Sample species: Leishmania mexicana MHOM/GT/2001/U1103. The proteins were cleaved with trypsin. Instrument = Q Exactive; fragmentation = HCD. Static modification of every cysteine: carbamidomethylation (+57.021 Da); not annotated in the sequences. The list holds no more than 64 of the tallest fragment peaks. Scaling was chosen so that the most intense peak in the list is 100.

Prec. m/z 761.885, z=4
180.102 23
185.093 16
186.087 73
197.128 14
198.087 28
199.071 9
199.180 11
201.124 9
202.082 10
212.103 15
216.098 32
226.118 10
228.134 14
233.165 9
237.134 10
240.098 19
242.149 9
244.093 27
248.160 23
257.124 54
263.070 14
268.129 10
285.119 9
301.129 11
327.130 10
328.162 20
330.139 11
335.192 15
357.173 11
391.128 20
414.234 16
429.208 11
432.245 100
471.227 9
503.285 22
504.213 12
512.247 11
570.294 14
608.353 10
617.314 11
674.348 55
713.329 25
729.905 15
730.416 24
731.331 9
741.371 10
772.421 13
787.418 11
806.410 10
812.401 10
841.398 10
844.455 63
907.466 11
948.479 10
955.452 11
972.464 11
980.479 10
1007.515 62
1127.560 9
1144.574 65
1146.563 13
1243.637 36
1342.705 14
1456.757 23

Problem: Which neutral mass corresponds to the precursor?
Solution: Using (m/z − 1.00728) × 4, the mass is 3043.511 Da.

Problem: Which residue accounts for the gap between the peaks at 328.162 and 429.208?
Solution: The spacing of 101.046 matches threonine (T), whose residue mass is 101.048.

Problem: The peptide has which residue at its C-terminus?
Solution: Lysine, written K.

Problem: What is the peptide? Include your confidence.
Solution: NAAATTNSQLLM[Oxidation]DQLNVVHYGIGNAPSTK (prob. 99%)

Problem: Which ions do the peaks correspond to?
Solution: 185.093 internal PS, 186.087 b2, 198.087 internal TN-H2O, 202.082 internal NS, 216.098 internal TN, 228.134 internal LN, 237.134 internal VH, 240.098 b3-NH3, 242.149 internal QL, 244.093 internal DQ, 248.160 y2, 257.124 b3, 263.070 internal M[Oxidation]D, 301.129 internal HY, 328.162 b4, 330.139 internal NSQ, 335.192 y3, 391.128 internal M[Oxidation]DQ, 414.234 y4-H2O, 429.208 b5, 432.245 y4, 503.285 y5, 504.213 internal LM[Oxidation]DQ, 512.247 b6-H2O, 617.314 y6, 674.348 y7, 713.329 b8-H2O, 731.331 b8, 787.418 y8, 844.455 y9, 948.479 y18-CH4SO(2+), 955.452 b10-NH3, 972.464 b10, 980.479 y18(2+), 1007.515 y10, 1127.560 y11-NH3, 1144.574 y11, 1243.637 y12, 1342.705 y13, 1456.757 y14

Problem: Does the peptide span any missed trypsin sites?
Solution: There are none.

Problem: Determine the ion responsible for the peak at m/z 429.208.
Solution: For m/z 429.208, the assignment is b5: the first 5 residues (NAAAT), charge 1+.